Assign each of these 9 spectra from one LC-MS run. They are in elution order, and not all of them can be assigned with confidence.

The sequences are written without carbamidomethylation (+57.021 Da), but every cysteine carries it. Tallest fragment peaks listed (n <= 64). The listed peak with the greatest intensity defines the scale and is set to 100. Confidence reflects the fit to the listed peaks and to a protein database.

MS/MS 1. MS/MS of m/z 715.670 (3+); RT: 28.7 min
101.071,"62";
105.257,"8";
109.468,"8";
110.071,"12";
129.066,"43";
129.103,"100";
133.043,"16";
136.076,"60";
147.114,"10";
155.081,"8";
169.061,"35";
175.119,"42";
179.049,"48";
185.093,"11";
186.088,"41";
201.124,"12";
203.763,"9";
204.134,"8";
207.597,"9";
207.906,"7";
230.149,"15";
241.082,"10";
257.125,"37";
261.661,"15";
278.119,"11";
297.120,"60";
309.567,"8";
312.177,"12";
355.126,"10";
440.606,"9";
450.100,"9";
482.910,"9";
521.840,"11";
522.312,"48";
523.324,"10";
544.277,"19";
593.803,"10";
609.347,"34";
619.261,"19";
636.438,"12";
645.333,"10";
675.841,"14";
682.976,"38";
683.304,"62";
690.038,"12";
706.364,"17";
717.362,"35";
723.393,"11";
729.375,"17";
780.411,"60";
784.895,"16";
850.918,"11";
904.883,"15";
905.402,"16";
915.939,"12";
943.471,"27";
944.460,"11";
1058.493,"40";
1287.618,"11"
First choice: EGQEDQGLTKDYGNSPLHR isolated at M+1
Reliability: 75%
Runners-up: EGQEDQ(+0.98)GLTKDYGNSPLHR (prob. 15%)
Peak labels, taking the likeliest candidate: Q immonium at 101.071, H immonium at 110.071, Y immonium at 136.076, b2-H2O at 169.061, y1 at 175.119, y4++ at 261.661, b3-H2O at 297.120, y2 at 312.177, y4 at 522.312, y10++ at 593.803, y5 at 609.347, y6-NH3 at 706.364, y6 at 723.393, y13++ at 729.375, y7 at 780.411, y14-NH3++ at 784.895, y15++ at 850.918, y8 at 943.471, y9 at 1058.493

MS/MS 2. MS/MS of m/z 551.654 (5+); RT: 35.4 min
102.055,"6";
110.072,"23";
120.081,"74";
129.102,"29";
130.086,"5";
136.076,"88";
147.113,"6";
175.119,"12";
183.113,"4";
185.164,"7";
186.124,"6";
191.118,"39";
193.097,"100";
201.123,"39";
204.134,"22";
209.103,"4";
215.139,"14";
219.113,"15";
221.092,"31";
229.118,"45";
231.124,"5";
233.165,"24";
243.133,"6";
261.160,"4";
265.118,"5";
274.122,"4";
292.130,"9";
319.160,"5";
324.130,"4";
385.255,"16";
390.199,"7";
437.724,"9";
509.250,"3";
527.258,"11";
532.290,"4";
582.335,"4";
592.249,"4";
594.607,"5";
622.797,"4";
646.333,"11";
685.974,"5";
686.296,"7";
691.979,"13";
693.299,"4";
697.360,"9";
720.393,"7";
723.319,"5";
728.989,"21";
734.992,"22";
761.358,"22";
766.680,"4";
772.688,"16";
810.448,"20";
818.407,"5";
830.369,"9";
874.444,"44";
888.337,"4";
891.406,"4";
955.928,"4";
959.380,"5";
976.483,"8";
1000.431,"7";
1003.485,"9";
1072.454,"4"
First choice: GYAFIEYEHERDMHSAYKHADGK
Reliability: 99%
Peak labels: E immonium at 102.055, H immonium at 110.072, F immonium at 120.081, y1-H2O at 129.102, y1-NH3 at 130.086, Y immonium at 136.076, y1 at 147.113, y2-H2O at 186.124, int(AF-CO) at 191.118, a2 at 193.097, y2 at 204.134, int(HA) at 209.103, int(IE-CO) at 215.139, int(AF) at 219.113, b2 at 221.092, int(FI-CO) at 233.165, int(IE) at 243.133, int(FI) at 261.160, b3-H2O at 274.122, b3 at 292.130, y3 at 319.160, int(HAD) at 324.130, y4 at 390.199, y5-H2O at 509.250, y5 at 527.258, y15+++ at 594.607, y11++ at 622.797, y17+++ at 691.979, y18+++ at 734.992, y19+++ at 772.688, y7 at 818.407, y15++ at 891.406, y16++ at 955.928, y9 at 976.483

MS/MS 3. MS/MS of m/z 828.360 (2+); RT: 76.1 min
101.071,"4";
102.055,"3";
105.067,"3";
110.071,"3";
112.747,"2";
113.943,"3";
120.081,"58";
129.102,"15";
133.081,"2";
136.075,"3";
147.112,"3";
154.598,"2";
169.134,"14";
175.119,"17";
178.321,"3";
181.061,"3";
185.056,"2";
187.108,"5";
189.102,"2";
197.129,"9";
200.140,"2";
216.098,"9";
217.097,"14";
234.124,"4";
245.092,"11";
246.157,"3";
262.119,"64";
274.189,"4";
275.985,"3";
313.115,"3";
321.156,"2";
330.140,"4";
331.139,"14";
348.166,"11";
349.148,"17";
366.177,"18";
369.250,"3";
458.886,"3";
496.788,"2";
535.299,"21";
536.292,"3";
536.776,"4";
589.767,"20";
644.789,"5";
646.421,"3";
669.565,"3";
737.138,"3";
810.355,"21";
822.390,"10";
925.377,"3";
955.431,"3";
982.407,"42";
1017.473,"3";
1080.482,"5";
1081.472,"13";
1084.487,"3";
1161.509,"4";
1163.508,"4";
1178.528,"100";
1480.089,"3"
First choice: FNSQ(+0.98)PVGDCDFNVR
Reliability: 95%
Peak labels: F immonium at 120.081, int(PV-CO) at 169.134, y1 at 175.119, int(PV) at 197.129, a2 at 234.124, b2-NH3 at 245.092, b2 at 262.119, y2 at 274.189, a3 at 321.156, b3-H2O at 331.139, b3 at 349.148, y4 at 535.299, y10++ at 589.767, y6 at 810.355, y7 at 925.377, y8 at 982.407, y9 at 1081.472, y10-NH3 at 1161.509, y10 at 1178.528

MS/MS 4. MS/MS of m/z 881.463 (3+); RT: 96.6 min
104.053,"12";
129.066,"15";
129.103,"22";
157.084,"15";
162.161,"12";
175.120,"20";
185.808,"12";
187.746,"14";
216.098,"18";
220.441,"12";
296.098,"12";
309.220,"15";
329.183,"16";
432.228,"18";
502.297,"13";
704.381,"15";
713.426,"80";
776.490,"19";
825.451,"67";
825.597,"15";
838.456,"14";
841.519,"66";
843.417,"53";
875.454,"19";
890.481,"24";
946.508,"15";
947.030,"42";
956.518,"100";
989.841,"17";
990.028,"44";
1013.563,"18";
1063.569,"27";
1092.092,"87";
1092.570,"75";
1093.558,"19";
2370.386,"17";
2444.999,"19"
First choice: MSAGLGFSLEGGKGSLHGDKPLTINR
Reliability: 90%
Peak labels: M immonium at 104.053, int(AG) at 129.066, y1 at 175.120, int(SAG) at 216.098, y13++ at 704.381, y6 at 713.426, y16++ at 825.451, y7 at 841.519, precursor-H2O+++ at 875.454, y18++ at 946.508, y19++ at 990.028, y9 at 1013.563, y20++ at 1063.569, y21++ at 1092.092

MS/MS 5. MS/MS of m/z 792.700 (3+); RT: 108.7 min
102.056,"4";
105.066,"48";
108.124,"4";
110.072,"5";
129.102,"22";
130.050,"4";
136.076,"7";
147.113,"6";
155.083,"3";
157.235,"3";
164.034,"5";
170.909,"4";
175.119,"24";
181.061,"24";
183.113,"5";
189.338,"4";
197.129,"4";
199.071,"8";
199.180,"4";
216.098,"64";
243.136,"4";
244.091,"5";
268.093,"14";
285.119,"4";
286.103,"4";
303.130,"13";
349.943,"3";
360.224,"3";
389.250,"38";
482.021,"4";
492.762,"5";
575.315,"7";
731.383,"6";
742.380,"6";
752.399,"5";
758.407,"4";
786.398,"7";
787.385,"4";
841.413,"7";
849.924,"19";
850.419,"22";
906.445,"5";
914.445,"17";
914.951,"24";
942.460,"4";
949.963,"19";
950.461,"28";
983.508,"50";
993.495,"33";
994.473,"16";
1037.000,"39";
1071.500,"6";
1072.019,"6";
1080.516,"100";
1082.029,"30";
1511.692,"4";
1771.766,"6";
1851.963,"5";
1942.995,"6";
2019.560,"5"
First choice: SQSSSAEQSFLFSREEADTLR isolated at M+1
Reliability: 90%
Peak labels: E immonium at 102.056, y1 at 175.119, b2-NH3 at 199.071, b2 at 216.098, b3-H2O at 285.119, b3-NH3 at 286.103, b3 at 303.130, y3 at 389.250, y5 at 575.315, y12++ at 742.380, y14-NH3++ at 841.413, y14++ at 849.924, y14++ isotope at 850.419, y15++ at 914.445, y15++ isotope at 914.951, y16++ at 949.963, y16++ isotope at 950.461, y18++ at 1037.000, y19-H2O++ at 1071.500, y19++ at 1080.516

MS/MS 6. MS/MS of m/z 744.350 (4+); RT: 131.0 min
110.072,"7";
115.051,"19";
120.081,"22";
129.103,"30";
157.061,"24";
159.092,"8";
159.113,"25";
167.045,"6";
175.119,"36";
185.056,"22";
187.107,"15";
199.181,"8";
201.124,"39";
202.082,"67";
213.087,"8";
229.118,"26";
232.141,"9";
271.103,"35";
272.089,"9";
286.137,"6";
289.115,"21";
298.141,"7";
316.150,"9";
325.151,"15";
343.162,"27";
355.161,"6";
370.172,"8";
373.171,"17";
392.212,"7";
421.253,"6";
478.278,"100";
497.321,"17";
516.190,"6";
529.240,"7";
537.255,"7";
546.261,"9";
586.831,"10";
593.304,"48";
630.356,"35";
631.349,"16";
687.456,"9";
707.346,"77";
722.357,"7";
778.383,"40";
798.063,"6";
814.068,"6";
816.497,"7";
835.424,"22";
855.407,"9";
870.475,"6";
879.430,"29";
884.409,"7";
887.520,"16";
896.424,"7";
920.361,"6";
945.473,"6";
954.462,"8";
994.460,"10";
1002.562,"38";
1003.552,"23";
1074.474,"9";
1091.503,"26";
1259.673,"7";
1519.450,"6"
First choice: SNSVEMDWVLKHTGPNSPDTANDGFVR isolated at M+1
Reliability: 85%
Runners-up: SNSVEMDWVLKHTGPN(+0.98)SPDTANDGFVR (prob. 5%)
Peak labels, taking the likeliest candidate: H immonium at 110.072, F immonium at 120.081, W immonium at 159.092, int(SV-CO) at 159.113, y1 at 175.119, b2-NH3 at 185.056, int(SV) at 187.107, int(VE-CO) at 201.124, b2 at 202.082, int(PD) at 213.087, int(VE) at 229.118, b3-H2O at 271.103, b3-NH3 at 272.089, b3 at 289.115, int(SVE-H2O) at 298.141, int(SVE) at 316.150, b4-H2O at 370.172, y3 at 421.253, y4 at 478.278, y10-H2O++ at 537.255, y10++ at 546.261, y5 at 593.304, y6 at 707.346, y7 at 778.383, y8 at 879.430, y18-H2O++ at 954.462, y9 at 994.460, y10-NH3 at 1074.474, y10 at 1091.503

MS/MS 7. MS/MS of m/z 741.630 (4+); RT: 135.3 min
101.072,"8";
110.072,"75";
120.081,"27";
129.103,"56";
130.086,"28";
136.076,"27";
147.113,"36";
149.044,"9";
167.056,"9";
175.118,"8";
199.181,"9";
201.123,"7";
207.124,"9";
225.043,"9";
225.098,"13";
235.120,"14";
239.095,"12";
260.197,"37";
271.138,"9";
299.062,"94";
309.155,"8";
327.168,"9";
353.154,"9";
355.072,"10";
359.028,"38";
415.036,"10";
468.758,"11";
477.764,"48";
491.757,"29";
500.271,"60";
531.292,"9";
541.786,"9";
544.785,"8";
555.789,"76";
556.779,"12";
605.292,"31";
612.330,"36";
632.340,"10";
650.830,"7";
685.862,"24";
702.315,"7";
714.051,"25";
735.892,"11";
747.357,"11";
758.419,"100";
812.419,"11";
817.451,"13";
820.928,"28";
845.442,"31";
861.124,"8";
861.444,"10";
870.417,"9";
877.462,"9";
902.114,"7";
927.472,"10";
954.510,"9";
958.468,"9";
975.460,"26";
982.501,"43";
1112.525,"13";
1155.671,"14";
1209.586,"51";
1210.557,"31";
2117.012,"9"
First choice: IIRYPDSHQLFVGNLPHDIDENELK isolated at M+1
Reliability: 85%
Runners-up: something else (prob. 15%)
Peak labels: Q immonium at 101.072, H immonium at 110.072, F immonium at 120.081, y1-H2O at 129.103, y1-NH3 at 130.086, Y immonium at 136.076, y1 at 147.113, a2 at 199.181, int(PH-CO) at 207.124, int(SH) at 225.098, int(PH) at 235.120, y2 at 260.197, int(VGN) at 271.138, int(SHQ) at 353.154, b8++ at 491.757, b9++ at 555.789, y10++ at 605.292, b10++ at 612.330, b11++ at 685.862, y6 at 747.357, b6 at 758.419, b14-NH3++ at 812.419, a7 at 817.451, b14++ at 820.928, b7 at 845.442, y15++ at 870.417, b15++ at 877.462, a8 at 954.510, y8 at 975.460, b8 at 982.501, y9 at 1112.525, y10 at 1209.586

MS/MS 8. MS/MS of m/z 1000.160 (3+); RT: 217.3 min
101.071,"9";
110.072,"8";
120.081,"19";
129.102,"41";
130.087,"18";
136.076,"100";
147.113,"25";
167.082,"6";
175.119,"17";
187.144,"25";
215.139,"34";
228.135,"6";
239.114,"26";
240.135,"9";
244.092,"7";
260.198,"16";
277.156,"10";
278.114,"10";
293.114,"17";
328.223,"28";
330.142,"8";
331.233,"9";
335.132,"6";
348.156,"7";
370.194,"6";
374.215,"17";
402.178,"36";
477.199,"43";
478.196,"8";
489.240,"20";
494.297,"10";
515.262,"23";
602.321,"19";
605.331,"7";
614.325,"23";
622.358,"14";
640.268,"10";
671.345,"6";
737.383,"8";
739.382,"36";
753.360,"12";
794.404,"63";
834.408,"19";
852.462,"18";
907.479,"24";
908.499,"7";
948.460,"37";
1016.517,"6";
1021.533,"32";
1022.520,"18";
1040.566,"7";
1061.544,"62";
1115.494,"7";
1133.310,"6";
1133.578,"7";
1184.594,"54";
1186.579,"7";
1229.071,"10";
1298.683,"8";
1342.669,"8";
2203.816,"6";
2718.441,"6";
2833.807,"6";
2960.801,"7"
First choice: THYIVGYNLPSYEYLYNLGDQYALK isolated at M+1
Reliability: 90%
Peak labels: Q immonium at 101.071, H immonium at 110.072, y1-H2O at 129.102, y1-NH3 at 130.087, Y immonium at 136.076, y1 at 147.113, int(NL) at 228.135, b2 at 239.114, int(DQ) at 244.092, y2 at 260.198, int(YI) at 277.156, int(YN) at 278.114, int(YE) at 293.114, int(PSY-H2O) at 330.142, y3 at 331.233, int(GYN) at 335.132, int(PSY) at 348.156, b3 at 402.178, int(PSYE) at 477.199, int(DQYA) at 478.196, y4 at 494.297, b4 at 515.262, y5-NH3 at 605.331, b5 at 614.325, y5 at 622.358, b6 at 671.345, y6 at 737.383, y7 at 794.404, b7 at 834.408, y8 at 907.479, b8 at 948.460, y17-H2O++ at 1016.517, y9 at 1021.533, b9 at 1061.544, y10 at 1184.594

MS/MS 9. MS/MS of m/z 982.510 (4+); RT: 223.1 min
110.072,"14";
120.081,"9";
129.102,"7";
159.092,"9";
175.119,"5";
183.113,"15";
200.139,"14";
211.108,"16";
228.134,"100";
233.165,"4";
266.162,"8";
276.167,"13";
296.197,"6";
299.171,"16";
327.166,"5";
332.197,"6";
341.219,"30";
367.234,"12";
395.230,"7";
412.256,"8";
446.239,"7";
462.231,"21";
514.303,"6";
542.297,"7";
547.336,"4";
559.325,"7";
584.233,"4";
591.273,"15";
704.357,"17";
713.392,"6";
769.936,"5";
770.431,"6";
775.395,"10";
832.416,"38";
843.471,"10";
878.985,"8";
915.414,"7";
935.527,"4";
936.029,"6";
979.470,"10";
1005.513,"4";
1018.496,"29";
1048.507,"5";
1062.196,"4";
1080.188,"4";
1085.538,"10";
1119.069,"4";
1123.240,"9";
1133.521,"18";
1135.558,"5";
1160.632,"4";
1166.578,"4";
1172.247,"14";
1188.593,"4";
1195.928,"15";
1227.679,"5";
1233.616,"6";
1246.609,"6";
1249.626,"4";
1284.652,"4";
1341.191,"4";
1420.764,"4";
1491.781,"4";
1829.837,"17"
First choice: LNLAFIANLFNRYPALHKPENQDIDWGALEGETR isolated at M+1
Reliability: 75%
Runners-up: LNLAFIAN(+0.98)LFNRYPALHKPENQDIDWGALEGETR (prob. 5%); LNLAFIANLFN(+0.98)RYPALHKPENQDIDWGALEGETR (prob. 5%)
Peak labels, taking the likeliest candidate: H immonium at 110.072, F immonium at 120.081, W immonium at 159.092, y1 at 175.119, a2 at 200.139, b2-NH3 at 211.108, b2 at 228.134, int(HK) at 266.162, y2 at 276.167, int(NLA) at 299.171, int(LAF) at 332.197, b3 at 341.219, b4-NH3 at 395.230, b4 at 412.256, int(NLAF) at 446.239, y4 at 462.231, b5-NH3 at 542.297, int(PALHK) at 547.336, b5 at 559.325, int(PENQD) at 584.233, y5 at 591.273, y6 at 704.357, y7 at 775.395, y8 at 832.416, y16++ at 915.414, y17++ at 979.470, y9 at 1018.496, y28+++ at 1085.538, y29+++ at 1123.240, y10 at 1133.521, y30+++ at 1172.247, y21++ at 1188.593, y31+++ at 1195.928, y11 at 1246.609, y16 at 1829.837

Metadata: Biological source: Homo sapiens. Conditions of this sample: material: peripheral blood mononuclear cells; treatment: inflammatory stimulation plus dexamethasone; extract: nuclear proteins; method: Q Exactive LC-MS/MS. The proteins were cleaved with trypsin. Fragmented by HCD.